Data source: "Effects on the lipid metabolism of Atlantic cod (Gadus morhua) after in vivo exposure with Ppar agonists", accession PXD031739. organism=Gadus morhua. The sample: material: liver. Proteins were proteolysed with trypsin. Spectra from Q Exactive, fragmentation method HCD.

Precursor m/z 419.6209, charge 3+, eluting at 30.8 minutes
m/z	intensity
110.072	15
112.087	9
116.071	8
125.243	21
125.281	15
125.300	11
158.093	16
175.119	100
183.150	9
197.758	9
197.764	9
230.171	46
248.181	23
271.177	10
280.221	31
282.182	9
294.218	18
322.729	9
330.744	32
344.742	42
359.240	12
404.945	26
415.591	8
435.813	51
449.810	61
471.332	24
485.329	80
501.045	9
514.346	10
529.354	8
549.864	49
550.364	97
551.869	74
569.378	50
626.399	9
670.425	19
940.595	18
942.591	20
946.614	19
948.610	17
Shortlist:
- [+229.1629]-K[+229.1629]TPIAIR, probability 99%
Modified residues: a TMT 6/10/11-plex tag on the N-terminus and a TMT 6/10/11-plex tag on K1 | Backbone bonds with an ion: 5 of 6 | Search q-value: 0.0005
Fragment annotation: 112.087 is imm R-NH3, 158.093 is y1-NH3, 175.119 is y1, 230.171 is whole tag, 271.177 is y2-NH3, 282.182 is int(PIA), 294.218 is b1^2, 344.742 is b2^2, 359.240 is y3, 449.810 is b4^2, 485.329 is b5^2, 569.378 is y5, 670.425 is y6